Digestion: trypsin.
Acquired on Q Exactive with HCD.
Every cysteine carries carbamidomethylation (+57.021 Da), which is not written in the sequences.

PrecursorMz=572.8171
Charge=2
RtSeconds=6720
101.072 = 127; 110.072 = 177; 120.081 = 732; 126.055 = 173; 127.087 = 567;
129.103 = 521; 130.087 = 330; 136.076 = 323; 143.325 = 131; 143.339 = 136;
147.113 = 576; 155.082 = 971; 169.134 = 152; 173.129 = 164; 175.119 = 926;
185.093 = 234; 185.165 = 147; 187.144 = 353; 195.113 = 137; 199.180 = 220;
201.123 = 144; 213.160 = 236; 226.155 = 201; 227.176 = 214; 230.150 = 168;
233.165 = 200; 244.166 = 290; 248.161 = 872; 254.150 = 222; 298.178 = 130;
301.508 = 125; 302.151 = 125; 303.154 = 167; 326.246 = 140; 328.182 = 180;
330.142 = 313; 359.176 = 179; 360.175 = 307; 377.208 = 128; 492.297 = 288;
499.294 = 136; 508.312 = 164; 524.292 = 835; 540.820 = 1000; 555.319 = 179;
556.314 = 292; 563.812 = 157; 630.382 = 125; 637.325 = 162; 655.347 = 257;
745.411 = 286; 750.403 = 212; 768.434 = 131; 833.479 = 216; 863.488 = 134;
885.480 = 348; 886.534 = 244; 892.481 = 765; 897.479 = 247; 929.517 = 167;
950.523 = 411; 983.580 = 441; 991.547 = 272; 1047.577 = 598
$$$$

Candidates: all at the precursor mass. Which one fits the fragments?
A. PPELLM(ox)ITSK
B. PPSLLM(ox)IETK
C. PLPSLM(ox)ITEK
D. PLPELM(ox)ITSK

Answer: B, PPSLLM(ox)IETK. Matching the b and y ions to the spectrum gives 5 for A, 14 for B, 9 for C and 3 for D.

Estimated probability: 0.99
Explained peaks: 129.10 (y1-H2O), 130.09 (y1-NH3), 147.11 (y1), 195.11 (b2), 230.15 (y2-H2O), 248.16 (y2), 254.15 (a3), 298.18 (int(PSL)), 360.18 (y3-NH3), 377.21 (y3), 492.30 (y9-CH4SO++), 508.31 (b5), 524.29 (y9++), 540.82 (precursor-CH4SO++), 563.81 (precursor-H2O++), 637.33 (y5), 655.35 (b6), 750.40 (y6), 768.43 (b7), 833.48 (b8-CH4SO), 863.49 (y7), 897.48 (b8), 950.52 (y8), 983.58 (y9-CH4SO), 1047.58 (y9)